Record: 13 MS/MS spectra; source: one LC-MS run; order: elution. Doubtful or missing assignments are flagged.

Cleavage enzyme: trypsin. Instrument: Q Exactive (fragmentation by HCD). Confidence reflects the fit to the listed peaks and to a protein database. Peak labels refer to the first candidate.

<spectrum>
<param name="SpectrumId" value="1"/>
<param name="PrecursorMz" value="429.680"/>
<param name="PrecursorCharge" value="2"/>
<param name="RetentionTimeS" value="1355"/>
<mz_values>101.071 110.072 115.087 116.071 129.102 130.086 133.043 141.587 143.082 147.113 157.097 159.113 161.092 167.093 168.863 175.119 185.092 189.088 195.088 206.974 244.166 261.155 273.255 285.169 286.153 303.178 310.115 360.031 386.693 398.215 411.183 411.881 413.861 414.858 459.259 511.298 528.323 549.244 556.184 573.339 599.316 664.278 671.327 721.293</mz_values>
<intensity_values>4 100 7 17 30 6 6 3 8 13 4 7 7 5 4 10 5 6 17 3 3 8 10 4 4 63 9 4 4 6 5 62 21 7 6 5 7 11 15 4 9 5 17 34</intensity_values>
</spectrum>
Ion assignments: [(110.07, "H immonium"), (303.18, "y2"), (721.29, "y6"), (195.09, "b2"), (556.18, "b5"), (549.24, "y4"), (175.12, "y1"), (310.12, "b3"), (664.28, "y5"), (167.09, "a2"), (286.15, "y2-NH3"), (285.17, "y2-H2O"), (101.07, "Q immonium")]
Best hit: HGDMDQR - probable

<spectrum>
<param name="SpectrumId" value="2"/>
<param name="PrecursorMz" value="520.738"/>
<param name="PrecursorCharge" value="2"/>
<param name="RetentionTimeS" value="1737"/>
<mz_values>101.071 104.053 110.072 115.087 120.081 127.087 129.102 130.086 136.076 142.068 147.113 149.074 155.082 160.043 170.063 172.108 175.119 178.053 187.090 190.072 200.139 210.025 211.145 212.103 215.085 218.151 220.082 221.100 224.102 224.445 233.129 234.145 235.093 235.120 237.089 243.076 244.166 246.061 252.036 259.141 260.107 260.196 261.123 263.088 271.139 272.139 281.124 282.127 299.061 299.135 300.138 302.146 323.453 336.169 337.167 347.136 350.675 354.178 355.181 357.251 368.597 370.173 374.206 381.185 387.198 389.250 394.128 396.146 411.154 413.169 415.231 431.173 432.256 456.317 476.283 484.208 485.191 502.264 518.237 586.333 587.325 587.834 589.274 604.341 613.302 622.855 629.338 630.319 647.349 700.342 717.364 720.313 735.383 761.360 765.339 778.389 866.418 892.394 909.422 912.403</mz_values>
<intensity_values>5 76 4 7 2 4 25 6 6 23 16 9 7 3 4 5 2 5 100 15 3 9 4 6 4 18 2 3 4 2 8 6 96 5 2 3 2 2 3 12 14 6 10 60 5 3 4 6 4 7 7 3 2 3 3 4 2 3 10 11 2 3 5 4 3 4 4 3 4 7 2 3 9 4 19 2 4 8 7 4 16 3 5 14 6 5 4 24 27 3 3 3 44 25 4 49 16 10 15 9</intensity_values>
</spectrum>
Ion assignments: [(235.09, "a2"), (104.05, "M immonium"), (263.09, "b2"), (778.39, "y7"), (647.35, "y6"), (129.10, "y1-H2O"), (761.36, "y7-NH3"), (630.32, "y6-NH3"), (218.15, "y2"), (147.11, "y1"), (909.42, "y8"), (260.11, "int. MQ"), (892.39, "y8-NH3"), (432.26, "y4"), (502.26, "y5-NH3"), (130.09, "y1-NH3"), (101.07, "Q immonium"), (347.14, "int. MQS"), (629.34, "y6-H2O"), (394.13, "b3"), (381.19, "y7-NH3++"), (302.15, "int. SGR[+0.9840]"), (200.14, "y2-H2O"), (415.23, "y4-NH3")]
Best hit: MMMQSGR[+0.9840]AK - probable

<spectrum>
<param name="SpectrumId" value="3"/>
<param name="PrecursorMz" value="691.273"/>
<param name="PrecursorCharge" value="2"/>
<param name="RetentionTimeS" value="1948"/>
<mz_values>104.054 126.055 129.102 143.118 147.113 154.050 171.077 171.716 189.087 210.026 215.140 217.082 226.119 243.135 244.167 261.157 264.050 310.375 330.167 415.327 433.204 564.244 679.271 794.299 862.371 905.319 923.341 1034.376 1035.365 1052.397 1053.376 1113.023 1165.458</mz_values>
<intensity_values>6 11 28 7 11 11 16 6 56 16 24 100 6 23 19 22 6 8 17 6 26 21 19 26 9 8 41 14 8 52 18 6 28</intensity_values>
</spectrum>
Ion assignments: [(217.08, "b2"), (189.09, "a2"), (923.34, "y8"), (1165.46, "y10"), (129.10, "y1-H2O"), (794.30, "y7"), (433.20, "y4"), (215.14, "int. EL-CO"), (243.14, "int. EL"), (261.16, "y2"), (564.24, "y5"), (679.27, "y6"), (330.17, "b3"), (1034.38, "y9-H2O"), (147.11, "y1"), (1035.37, "y9-NH3"), (104.05, "M immonium")]
Best hit: SELEEN[+0.9840]DMGDNK - confident

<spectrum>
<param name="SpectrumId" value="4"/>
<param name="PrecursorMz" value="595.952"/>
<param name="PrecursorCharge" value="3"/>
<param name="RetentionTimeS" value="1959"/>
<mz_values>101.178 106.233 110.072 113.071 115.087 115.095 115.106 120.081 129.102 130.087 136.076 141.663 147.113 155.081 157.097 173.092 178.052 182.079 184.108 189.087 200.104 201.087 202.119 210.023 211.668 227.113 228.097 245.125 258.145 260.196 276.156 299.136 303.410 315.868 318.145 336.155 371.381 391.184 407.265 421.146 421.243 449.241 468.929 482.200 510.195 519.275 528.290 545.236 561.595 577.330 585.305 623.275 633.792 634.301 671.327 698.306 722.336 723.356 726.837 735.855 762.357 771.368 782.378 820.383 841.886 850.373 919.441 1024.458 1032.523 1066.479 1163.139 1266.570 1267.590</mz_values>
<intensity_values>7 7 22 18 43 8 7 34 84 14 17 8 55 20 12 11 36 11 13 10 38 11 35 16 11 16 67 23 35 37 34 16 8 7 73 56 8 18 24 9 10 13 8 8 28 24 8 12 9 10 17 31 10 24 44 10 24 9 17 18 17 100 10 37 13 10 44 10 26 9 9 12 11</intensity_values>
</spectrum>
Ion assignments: [(771.37, "y13++"), (129.10, "y1-H2O"), (147.11, "y1"), (671.33, "y11++"), (919.44, "y7"), (820.38, "y6"), (258.15, "y2-H2O"), (276.16, "y2"), (1032.52, "y8"), (634.30, "y5"), (519.28, "y4"), (110.07, "H immonium"), (391.18, "y3"), (735.86, "y12++"), (762.36, "y13-H2O++"), (585.31, "y9++"), (726.84, "y12-H2O++"), (227.11, "b2-NH3"), (130.09, "y1-NH3"), (1266.57, "b11"), (545.24, "int. WDKD"), (1267.59, "y10-NH3"), (633.79, "b11++")]
Best hit: SRAEGDHLVWDKDEK as its M+1 isotope - probable

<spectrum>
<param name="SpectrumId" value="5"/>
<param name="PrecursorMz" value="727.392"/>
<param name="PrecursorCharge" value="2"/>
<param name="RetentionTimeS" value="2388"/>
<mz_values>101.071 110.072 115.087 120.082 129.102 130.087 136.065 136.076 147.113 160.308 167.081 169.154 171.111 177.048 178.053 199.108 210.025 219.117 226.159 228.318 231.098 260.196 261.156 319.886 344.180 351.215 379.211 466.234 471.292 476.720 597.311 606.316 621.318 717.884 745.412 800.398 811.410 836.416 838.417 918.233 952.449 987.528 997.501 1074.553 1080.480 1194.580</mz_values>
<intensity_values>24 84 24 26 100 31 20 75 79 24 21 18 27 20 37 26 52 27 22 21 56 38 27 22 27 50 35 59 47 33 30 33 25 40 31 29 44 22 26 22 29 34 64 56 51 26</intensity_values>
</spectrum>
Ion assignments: [(129.10, "y1-H2O"), (110.07, "H immonium"), (147.11, "y1"), (466.23, "b5"), (1074.55, "y9"), (1080.48, "b10"), (351.22, "a4"), (717.88, "parent-H2O++"), (260.20, "y2"), (379.21, "b4"), (987.53, "y8"), (606.32, "y10++"), (476.72, "b9++"), (130.09, "y1-NH3"), (745.41, "y6"), (597.31, "y10-H2O++"), (952.45, "b9"), (171.11, "b2"), (1194.58, "y10-NH3"), (101.07, "Q immonium")]
Best hit: LGAHSLEEDQLLK as its M+1 isotope - confident

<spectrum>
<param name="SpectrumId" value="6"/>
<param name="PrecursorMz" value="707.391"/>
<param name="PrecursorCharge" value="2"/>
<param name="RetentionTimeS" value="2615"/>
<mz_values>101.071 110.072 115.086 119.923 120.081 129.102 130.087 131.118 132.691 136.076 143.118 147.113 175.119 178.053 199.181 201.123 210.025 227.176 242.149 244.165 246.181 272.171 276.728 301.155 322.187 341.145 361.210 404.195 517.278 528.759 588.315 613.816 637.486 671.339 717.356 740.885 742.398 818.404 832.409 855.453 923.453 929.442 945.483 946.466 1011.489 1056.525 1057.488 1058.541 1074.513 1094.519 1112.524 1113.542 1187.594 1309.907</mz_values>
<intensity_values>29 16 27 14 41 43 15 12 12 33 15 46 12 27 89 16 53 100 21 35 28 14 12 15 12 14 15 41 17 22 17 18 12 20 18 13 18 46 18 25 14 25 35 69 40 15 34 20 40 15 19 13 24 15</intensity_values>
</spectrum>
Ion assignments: [(227.18, "b2"), (199.18, "a2"), (946.47, "y8"), (147.11, "y1"), (818.40, "y7"), (129.10, "y1-H2O"), (404.20, "y3"), (1074.51, "y9"), (244.17, "y2"), (1057.49, "y9-NH3"), (101.07, "Q immonium"), (929.44, "y8-NH3"), (1187.59, "y10"), (528.76, "y9-H2O++"), (242.15, "int. IQ"), (717.36, "y6"), (517.28, "y4"), (588.32, "y5"), (130.09, "y1-NH3")]
Best hit: ILIQQTEALC[+57.0215]PK - confident

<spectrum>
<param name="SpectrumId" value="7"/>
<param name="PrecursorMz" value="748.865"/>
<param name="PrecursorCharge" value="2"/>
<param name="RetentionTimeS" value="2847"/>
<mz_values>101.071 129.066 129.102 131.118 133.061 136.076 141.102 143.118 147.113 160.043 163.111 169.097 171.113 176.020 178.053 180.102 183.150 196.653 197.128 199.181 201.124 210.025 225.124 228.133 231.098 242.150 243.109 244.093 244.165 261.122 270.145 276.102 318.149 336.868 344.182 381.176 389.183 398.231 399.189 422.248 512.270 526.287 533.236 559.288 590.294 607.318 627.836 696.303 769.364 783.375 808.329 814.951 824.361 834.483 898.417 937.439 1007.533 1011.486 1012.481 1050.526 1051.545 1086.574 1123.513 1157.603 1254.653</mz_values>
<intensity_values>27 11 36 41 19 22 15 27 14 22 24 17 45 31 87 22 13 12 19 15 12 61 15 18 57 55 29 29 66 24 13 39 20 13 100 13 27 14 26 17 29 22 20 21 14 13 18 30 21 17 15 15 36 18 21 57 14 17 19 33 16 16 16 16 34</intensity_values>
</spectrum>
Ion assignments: [(244.17, "y2"), (937.44, "y7"), (171.11, "b2"), (129.10, "y1-H2O"), (824.36, "y6"), (1050.53, "y8"), (696.30, "y5"), (143.12, "a2"), (101.07, "Q immonium"), (389.18, "int. IM[+15.9949]Q"), (136.08, "Y immonium"), (559.29, "b5"), (533.24, "y4"), (318.15, "b3"), (1123.51, "b9"), (147.11, "y1")]
Best hit: GIM[+15.9949]QLIQYC[+57.0215]EPK as its M+1 isotope - probable

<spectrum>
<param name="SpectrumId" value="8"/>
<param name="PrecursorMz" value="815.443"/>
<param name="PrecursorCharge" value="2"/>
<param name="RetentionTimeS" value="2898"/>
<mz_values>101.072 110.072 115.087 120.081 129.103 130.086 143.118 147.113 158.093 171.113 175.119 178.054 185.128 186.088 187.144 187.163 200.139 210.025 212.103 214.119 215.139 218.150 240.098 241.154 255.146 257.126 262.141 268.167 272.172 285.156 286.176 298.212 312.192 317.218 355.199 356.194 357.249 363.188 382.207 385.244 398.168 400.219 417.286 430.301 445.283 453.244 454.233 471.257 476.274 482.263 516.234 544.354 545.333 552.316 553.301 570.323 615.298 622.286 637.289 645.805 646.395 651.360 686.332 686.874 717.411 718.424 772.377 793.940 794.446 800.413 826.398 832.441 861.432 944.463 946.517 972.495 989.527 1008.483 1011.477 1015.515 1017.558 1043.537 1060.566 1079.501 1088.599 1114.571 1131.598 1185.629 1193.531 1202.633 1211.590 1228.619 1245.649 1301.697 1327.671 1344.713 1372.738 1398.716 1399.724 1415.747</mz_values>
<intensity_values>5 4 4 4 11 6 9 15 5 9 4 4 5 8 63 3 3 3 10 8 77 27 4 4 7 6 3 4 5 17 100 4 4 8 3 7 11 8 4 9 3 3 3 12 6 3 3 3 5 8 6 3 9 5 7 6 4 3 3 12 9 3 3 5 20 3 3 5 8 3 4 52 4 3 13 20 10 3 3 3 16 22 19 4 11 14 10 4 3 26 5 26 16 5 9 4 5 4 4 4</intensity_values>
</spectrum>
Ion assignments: [(286.18, "b3"), (215.14, "b2"), (187.14, "a2"), (832.44, "y8"), (218.15, "y2"), (1228.62, "y12-NH3"), (1043.54, "y10-NH3"), (717.41, "y7"), (972.50, "y9-NH3"), (1060.57, "y10"), (285.16, "int. AVN"), (1245.65, "y12"), (147.11, "y1"), (1114.57, "y11-NH3"), (430.30, "y4"), (357.25, "a4"), (129.10, "y1-H2O"), (1131.60, "y11"), (989.53, "y9"), (143.12, "int. AV-CO"), (545.33, "y5"), (171.11, "int. AV"), (1327.67, "y13-NH3"), (385.24, "b4"), (317.22, "y3"), (482.26, "b5-NH3"), (186.09, "int. NA"), (214.12, "int. VN"), (356.19, "int. AVNA"), (553.30, "b6-NH3"), (257.13, "int. NAA"), (130.09, "y1-NH3"), (570.32, "b6"), (158.09, "int. NA-CO"), (552.32, "b6-H2O"), (185.13, "int. LA"), (1399.72, "y14-NH3 13C"), (1415.75, "y14"), (1344.71, "y13"), (1398.72, "y14-NH3"), (268.17, "b3-H2O"), (200.14, "y2-H2O")]
Best hit: TLAVNAAR[+0.9840]DATDLVAK - probable

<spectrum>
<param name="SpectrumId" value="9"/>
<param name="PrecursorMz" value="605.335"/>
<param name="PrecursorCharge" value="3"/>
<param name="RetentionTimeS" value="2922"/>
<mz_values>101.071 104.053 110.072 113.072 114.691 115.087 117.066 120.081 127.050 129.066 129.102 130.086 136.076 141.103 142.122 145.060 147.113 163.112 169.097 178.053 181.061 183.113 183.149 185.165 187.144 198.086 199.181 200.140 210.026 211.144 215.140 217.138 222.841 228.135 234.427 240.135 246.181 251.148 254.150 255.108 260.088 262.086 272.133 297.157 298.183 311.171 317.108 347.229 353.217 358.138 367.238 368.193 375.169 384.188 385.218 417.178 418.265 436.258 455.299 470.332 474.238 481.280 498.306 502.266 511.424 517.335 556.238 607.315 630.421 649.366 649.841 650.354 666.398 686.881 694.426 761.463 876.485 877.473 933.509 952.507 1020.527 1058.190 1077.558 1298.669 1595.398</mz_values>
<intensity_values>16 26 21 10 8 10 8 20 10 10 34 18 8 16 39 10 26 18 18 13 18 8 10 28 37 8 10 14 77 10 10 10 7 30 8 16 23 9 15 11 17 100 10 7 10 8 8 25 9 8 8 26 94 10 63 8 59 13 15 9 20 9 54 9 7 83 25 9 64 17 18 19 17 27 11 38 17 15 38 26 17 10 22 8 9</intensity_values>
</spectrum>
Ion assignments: [(517.34, "y5"), (630.42, "y6"), (385.22, "b3"), (418.27, "y4"), (498.31, "b4"), (761.46, "y7"), (933.51, "y9"), (129.10, "y1-H2O"), (228.14, "b2"), (368.19, "b3-NH3"), (104.05, "M immonium"), (147.11, "y1"), (347.23, "y3"), (246.18, "y2"), (1077.56, "y11"), (130.09, "y1-NH3"), (649.84, "y14-H2O++"), (169.10, "int. PA"), (260.09, "int. SGD"), (649.37, "b6-NH3"), (1020.53, "y10"), (876.49, "y8"), (666.40, "b6"), (141.10, "int. PA-CO"), (101.07, "int. AG-CO"), (240.14, "int. PAA"), (200.14, "a2"), (183.15, "int. LP-CO"), (211.14, "int. LP"), (145.06, "int. GS"), (384.19, "int. PAAGS"), (298.18, "b5++"), (127.05, "int. GS-H2O"), (272.13, "int. NR[+0.9840]"), (129.07, "int. AG"), (481.28, "b4-NH3"), (502.27, "y10-NH3++"), (353.22, "int. LPAA"), (1298.67, "y14-H2O"), (317.11, "int. GSGD"), (117.07, "int. GS-CO"), (417.18, "int. GDMI"), (297.16, "int. PAAG")]
Best hit: LNR[+0.9840]LPAAGSGDMIVATVK - probable

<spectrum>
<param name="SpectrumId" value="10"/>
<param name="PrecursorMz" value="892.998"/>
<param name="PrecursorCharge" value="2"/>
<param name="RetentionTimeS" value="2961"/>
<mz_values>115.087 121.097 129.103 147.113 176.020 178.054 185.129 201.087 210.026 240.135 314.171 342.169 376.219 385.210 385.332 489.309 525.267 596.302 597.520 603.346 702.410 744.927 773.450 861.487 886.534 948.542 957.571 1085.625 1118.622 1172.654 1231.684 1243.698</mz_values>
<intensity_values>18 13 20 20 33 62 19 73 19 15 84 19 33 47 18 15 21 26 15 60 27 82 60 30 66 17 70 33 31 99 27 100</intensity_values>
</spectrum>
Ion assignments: [(1243.70, "y13"), (1172.65, "y12"), (314.17, "b3"), (201.09, "b2"), (957.57, "y10"), (886.53, "y9"), (603.35, "y6"), (773.45, "y8"), (385.21, "b4"), (376.22, "y4"), (1085.63, "y11"), (702.41, "y7"), (147.11, "y1"), (129.10, "y1-H2O"), (185.13, "int. LA")]
Best hit: AELARASQALAVNISAAK as its M+1 isotope - possible; else AELARASQ[+0.9840]ALAVNISAAK - unlikely

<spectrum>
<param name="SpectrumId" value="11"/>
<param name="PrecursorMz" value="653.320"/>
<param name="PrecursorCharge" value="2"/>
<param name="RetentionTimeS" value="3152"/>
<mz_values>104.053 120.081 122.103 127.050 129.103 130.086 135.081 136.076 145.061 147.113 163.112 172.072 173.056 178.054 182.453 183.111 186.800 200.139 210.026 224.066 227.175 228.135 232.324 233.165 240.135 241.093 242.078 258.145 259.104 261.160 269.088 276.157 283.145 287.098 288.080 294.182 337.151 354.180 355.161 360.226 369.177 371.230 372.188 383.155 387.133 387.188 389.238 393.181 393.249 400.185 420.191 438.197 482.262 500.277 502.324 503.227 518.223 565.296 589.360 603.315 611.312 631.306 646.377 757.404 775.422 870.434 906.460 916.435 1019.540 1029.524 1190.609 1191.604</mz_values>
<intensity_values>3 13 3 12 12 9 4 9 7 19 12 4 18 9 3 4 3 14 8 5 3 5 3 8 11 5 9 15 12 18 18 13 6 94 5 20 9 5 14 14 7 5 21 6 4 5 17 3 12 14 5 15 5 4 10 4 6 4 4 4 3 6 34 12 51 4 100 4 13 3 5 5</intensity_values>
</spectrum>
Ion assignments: [(906.46, "y8"), (287.10, "b3"), (775.42, "y7"), (646.38, "y6"), (372.19, "a4"), (147.11, "y1"), (269.09, "b3-H2O"), (173.06, "b2"), (389.24, "y3"), (258.15, "y2-H2O"), (400.19, "b4"), (200.14, "int. NI-CO"), (276.16, "y2"), (1019.54, "y9"), (129.10, "y1-H2O"), (259.10, "a3"), (757.40, "y7-H2O"), (502.32, "y4"), (130.09, "y1-NH3"), (145.06, "a2"), (383.16, "b4-NH3"), (228.14, "int. NI"), (387.19, "int. EGSL"), (1191.60, "y11 13C"), (371.23, "y3-H2O"), (1190.61, "y11"), (172.07, "int. GN"), (589.36, "y5"), (227.18, "int. LL"), (104.05, "M immonium")]
Best hit: N[+0.9840]GNIMEGSLLEK - probable

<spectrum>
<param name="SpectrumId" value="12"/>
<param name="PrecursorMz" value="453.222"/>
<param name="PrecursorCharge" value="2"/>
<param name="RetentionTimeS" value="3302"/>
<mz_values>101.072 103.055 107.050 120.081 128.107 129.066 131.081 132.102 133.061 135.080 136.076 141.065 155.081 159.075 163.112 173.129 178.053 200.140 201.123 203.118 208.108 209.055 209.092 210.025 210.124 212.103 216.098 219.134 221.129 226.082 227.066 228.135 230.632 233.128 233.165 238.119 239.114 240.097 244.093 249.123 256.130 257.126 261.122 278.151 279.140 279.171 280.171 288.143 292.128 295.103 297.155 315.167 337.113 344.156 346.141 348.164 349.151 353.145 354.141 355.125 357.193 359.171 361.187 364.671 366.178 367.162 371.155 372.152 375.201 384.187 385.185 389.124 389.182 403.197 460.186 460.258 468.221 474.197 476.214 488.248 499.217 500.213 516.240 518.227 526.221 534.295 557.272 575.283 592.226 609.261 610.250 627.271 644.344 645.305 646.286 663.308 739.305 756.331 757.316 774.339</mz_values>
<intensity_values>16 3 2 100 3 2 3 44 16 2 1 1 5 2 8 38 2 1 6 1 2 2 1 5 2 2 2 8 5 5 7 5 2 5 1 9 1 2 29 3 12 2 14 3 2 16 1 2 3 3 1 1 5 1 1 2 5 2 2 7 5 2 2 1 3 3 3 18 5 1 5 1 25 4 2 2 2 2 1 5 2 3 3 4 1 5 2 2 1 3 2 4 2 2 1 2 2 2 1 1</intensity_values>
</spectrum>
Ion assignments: [(120.08, "F immonium"), (132.10, "y1"), (244.09, "b2"), (372.15, "b3"), (101.07, "Q immonium"), (279.17, "y2"), (256.13, "int. PGT"), (238.12, "int. PGT-H2O"), (355.13, "b3-NH3"), (227.07, "b2-NH3"), (534.30, "y5"), (155.08, "int. PG"), (221.13, "int. TF-CO"), (226.08, "b2-H2O"), (403.20, "int. PGTF"), (627.27, "b6"), (131.08, "int. GT-CO"), (609.26, "b6-H2O"), (249.12, "int. TF"), (756.33, "b7-H2O"), (216.10, "a2"), (644.34, "y6-H2O"), (354.14, "b3-H2O"), (610.25, "b6-NH3"), (257.13, "int. QQ"), (159.08, "int. GT"), (384.19, "int. QPGT"), (774.34, "b7"), (141.07, "int. GT-H2O"), (526.22, "b5"), (344.16, "a3"), (757.32, "b7-NH3")]
Best hit: DQQPGTFL - probable

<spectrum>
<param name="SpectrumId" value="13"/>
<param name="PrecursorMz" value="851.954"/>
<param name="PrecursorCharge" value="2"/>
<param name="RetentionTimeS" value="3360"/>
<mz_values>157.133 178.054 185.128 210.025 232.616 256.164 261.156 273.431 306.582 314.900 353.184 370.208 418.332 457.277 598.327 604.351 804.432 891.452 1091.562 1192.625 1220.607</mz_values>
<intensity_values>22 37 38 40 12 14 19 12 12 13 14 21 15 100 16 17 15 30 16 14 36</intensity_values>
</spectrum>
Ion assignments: [(457.28, "y4"), (185.13, "b2"), (1220.61, "y11"), (891.45, "y8"), (157.13, "a2"), (370.21, "b4"), (261.16, "y2"), (604.35, "y5"), (1091.56, "y10"), (804.43, "y7"), (256.16, "b3"), (353.18, "b4-NH3")]
Best hit: ALANLESISEAFPVNK - confident